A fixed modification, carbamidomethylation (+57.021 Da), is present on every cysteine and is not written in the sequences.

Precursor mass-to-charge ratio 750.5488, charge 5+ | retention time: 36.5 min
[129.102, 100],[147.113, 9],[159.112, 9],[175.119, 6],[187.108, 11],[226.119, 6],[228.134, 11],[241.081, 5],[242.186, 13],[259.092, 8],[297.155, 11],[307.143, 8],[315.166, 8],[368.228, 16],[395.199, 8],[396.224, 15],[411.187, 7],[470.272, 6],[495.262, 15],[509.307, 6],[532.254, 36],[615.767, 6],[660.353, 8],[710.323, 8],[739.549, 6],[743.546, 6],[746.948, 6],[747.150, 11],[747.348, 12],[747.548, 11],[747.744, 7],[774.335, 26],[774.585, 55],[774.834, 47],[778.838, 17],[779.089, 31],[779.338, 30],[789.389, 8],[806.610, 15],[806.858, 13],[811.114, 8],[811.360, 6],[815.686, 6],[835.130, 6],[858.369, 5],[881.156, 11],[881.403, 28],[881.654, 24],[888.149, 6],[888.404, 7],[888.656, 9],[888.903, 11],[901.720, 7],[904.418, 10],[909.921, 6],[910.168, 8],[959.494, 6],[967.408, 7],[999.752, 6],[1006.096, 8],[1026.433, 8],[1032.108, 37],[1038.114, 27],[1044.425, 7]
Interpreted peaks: nothing assigned
Match: no reliable match
Observed mass: 3747.708 Da

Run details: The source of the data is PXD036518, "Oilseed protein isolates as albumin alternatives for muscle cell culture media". Sample details: organism: Glycine max; material: soybean protein isolate; extract: alkaline extraction, acid precipitation, soluble at pH 7.2, ultrafiltration 3 kDa. The proteins were cleaved with trypsin. The peptide ions were fragmented by HCD; the mass spectrometer was Orbitrap Exploris 480.